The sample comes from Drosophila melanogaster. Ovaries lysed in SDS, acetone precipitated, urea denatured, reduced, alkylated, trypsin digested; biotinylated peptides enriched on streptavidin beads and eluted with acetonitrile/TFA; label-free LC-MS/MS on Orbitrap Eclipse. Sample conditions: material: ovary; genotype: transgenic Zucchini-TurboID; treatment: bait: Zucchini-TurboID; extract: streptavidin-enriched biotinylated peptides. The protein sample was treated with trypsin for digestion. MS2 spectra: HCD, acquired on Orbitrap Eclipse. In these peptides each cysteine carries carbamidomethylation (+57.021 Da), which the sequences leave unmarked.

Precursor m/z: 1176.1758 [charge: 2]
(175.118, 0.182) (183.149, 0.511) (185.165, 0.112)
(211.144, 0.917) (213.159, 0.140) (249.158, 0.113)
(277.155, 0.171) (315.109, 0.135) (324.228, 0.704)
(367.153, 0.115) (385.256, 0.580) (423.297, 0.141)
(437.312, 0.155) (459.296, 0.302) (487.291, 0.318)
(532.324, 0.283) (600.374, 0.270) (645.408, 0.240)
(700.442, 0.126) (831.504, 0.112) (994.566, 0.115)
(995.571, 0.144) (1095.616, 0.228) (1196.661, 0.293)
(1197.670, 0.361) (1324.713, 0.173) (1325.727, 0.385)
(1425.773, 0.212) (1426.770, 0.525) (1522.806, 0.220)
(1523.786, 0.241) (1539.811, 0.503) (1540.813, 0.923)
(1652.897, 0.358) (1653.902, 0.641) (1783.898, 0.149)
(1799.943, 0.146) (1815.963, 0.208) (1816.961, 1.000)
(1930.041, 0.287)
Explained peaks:
1540.813: y13 isotope
324.228: internal PLL
1653.902: y14 isotope
385.256: y3
1539.811: y13
1197.670: y10 isotope
1652.897: y14
487.291: internal PLLY
1196.661: y10
532.324: y4
600.374: internal PLLYL
645.408: y5
1095.616: y9
1425.773: y12
1815.963: y15
175.118: y1
1324.713: y11
995.571: y8 isotope
423.297: b4
213.159: b2
994.566: y8
831.504: y7
185.165: a2
Candidate peptides:
- LVPLLYLNTQTTYSVLFPIR (99%)
Elemental formula: C113H179N25O29
Calculated monoisotopic mass: 2350.3301 Da
From protein: LD38689p (TTLL12, Q7JVG6)
Organism: Drosophila melanogaster
Neutral mass: 2350.337 Da